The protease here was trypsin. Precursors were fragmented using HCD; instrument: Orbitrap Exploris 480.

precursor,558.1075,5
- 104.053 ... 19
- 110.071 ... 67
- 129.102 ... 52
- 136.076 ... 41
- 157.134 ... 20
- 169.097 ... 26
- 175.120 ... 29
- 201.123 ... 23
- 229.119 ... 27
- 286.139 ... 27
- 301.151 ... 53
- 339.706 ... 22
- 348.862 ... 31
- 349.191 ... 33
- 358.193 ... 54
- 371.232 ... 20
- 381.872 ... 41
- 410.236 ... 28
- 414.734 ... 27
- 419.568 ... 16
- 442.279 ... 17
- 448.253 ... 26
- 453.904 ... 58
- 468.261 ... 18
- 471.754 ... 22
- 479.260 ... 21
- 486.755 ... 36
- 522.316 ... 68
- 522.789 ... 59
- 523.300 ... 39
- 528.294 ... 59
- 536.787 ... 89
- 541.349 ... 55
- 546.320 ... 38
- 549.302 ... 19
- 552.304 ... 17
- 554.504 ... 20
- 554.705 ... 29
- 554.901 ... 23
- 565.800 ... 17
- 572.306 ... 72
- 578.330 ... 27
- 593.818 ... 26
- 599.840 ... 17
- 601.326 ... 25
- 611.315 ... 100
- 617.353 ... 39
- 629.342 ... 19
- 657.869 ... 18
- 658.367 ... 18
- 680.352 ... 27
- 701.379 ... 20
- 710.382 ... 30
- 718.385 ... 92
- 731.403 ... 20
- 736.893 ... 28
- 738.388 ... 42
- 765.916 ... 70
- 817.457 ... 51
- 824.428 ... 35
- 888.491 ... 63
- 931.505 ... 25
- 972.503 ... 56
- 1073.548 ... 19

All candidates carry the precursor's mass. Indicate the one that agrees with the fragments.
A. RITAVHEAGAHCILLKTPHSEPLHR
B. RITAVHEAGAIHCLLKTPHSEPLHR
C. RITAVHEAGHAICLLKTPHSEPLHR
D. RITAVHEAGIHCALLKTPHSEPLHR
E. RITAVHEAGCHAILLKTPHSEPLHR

Choose C, RITAVHEAGHAICLLKTPHSEPLHR. Number of matched b and y ions: 17 for A, 17 for B, 21 for C, 15 for D and 15 for E.

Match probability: 99%
Peak assignments: 536.79 = b10++, 572.31 = b11++, 765.92 = y13++, 522.32 = y4+, 110.07 = imm. H, 453.90 = b13+++, 972.50 = y8+, 541.35 = b5+, 358.19 = b10+++, 738.39 = y6+, 381.87 = b11+++, 486.76 = y8++, 554.71 = precursor-NH3^5, 175.12 = y1+, 736.89 = b14++, 680.35 = b13++, 601.33 = y10++, 554.90 = precursor-NH3^5 isotope, 339.71 = b6++, 554.50 = precursor-H2O^5, 1073.55 = y9+, 658.37 = y11++ isotope, 657.87 = y11++, 468.26 = b9++, 442.28 = b4+, 419.57 = b12+++
Probable co-eluting peptide: AGYNVYVSSR (2+, m/z 558.28): 448.25 = y4+, 611.32 = y5+, 710.38 = y6+, 824.43 = y7+